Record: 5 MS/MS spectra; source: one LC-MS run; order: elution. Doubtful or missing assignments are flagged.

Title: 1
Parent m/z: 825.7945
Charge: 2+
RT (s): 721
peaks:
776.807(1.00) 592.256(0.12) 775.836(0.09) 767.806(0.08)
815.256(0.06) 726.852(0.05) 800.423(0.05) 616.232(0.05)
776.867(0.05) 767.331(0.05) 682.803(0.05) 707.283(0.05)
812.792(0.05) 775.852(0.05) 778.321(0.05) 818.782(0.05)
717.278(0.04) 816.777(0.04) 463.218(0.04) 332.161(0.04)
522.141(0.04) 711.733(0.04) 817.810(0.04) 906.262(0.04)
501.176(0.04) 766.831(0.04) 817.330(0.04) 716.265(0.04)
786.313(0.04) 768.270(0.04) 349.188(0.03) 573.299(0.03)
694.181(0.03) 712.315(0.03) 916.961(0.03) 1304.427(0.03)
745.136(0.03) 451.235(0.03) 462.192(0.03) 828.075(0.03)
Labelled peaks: no assignments
Likeliest peptide: no peptide assigned
Neutral mass: 1649.574 Da

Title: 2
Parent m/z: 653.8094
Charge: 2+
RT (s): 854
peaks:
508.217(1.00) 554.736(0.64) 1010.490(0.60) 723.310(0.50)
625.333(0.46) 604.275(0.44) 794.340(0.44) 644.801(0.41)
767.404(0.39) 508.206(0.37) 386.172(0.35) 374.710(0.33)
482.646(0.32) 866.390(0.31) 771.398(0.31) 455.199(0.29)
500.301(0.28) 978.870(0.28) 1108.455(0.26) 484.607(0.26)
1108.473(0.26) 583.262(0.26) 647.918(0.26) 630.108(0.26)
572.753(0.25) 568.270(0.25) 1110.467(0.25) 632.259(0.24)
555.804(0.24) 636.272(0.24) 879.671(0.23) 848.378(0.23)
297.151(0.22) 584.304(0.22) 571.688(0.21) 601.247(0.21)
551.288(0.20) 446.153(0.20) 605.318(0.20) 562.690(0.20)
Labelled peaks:
| m/z | ion |
|---|---|
| 508.217 | y4 |
| 554.736 | y11++ |
| 584.304 | b7 |
| 604.275 | y12++ |
| 625.333 | y6-H3PO4 |
| 636.272 | y5 |
| 644.801 | parent-H2O++ |
| 723.310 | y6 |
| 767.404 | y8-H3PO4 |
| 794.340 | y7 |
| 1010.490 | y11-H3PO4 |
| 1108.473 | y11 |
Likeliest peptide: VVN[Deamidated]GAAASQPPS[Phospho]K (good, 85%)
Mods: deamidation on N3 and phosphorylation on S12 | Monoisotopic mass: 1305.5966 Da | Neutral mass: 1305.604 Da

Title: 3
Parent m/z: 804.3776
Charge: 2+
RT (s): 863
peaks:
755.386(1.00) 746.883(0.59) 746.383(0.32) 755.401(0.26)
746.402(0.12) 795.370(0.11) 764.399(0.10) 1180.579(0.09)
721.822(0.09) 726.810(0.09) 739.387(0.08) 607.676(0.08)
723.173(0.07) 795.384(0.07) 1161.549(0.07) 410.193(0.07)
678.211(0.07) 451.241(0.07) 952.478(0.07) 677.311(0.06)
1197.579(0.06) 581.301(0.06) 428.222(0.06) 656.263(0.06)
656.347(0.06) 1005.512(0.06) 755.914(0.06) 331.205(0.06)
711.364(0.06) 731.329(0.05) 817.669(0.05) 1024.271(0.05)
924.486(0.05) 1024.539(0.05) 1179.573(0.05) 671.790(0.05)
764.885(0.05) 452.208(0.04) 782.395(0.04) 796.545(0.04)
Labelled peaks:
| m/z | ion |
|---|---|
| 428.222 | b4 |
| 656.263 | y6 |
| 731.329 | b15++ |
| 755.386 | parent-H3PO4++ |
| 795.370 | parent-H2O++ |
| 924.486 | a10 |
| 952.478 | b10 |
| 1005.512 | b11-H2O |
| 1179.573 | b13-H2O |
| 1197.579 | b13 |
Likeliest peptide: AAERPGEAAVASSPS[Phospho]K (tentative, 50%); AAERPGEAAVASS[Phospho]PSK (speculative, 15%); AAERPGEAAVAS[Phospho]SPSK (speculative, 5%)
The peaks do not settle the modification site.
Neutral mass: 1606.741 Da

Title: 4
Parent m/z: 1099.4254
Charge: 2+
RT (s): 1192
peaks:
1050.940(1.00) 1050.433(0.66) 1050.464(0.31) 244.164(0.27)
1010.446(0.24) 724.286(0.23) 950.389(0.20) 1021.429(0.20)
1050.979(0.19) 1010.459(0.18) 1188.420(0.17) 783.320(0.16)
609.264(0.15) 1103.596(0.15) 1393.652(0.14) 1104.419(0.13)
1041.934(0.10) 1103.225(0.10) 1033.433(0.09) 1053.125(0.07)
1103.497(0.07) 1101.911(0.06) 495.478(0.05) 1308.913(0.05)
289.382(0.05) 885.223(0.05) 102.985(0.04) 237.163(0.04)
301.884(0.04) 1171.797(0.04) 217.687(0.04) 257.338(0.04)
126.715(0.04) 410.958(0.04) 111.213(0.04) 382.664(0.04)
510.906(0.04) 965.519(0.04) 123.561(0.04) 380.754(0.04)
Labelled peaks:
| m/z | ion |
|---|---|
| 244.164 | y2 |
| 609.264 | y5 |
| 724.286 | y6 |
| 950.389 | y8 |
| 1010.446 | b8 |
| 1021.429 | y9 |
| 1050.433 | parent-H3PO4++ |
| 1050.940 | parent-H3PO4++ iso1 |
| 1188.420 | y10 |
Likeliest peptide: RKNS[Phospho]TDLDS[Phospho]APEDPTS[Phospho]PK (speculative, 25%); RKNST[Phospho]DLDS[Phospho]APEDPTS[Phospho]PK (speculative, 15%)
The peaks do not settle the modification site.
Neutral mass: 2196.836 Da

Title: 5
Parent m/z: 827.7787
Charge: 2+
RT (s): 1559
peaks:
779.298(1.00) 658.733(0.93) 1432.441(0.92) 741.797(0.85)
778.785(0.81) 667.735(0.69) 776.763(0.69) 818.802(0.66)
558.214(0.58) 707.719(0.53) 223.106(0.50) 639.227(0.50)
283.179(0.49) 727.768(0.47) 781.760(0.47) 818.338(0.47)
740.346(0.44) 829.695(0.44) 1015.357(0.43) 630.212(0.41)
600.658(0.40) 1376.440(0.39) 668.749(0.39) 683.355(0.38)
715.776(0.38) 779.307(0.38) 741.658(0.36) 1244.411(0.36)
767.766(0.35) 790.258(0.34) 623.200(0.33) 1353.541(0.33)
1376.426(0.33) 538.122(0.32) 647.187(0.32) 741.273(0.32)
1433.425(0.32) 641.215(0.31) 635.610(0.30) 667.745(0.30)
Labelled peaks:
| m/z | ion |
|---|---|
| 223.106 | y2 |
| 639.227 | b11-H3PO4++ |
| 641.215 | y6 |
| 667.735 | b12-H3PO4++ |
| 707.719 | b12-H2O++ |
| 741.273 | b13-H3PO4++ |
| 778.785 | parent-H3PO4++ |
| 781.760 | b13-NH3++ |
| 790.258 | b13++ |
| 1432.441 | b12 |
Likeliest peptide: KEES[Phospho]EESDDDMGFG (tentative, 40%); KEESEES[Phospho]DDDMGFG (speculative, 30%)
The peaks do not settle the modification site.
Neutral mass: 1653.543 Da

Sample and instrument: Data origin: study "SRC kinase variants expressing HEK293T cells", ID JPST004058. Taxonomy: Homo sapiens. Sample details: strain: HEK293T; material: cell lysate; extract: TiO2 phosphopeptide enrichment; genotype: GFP only (control). Proteolysis: trypsin.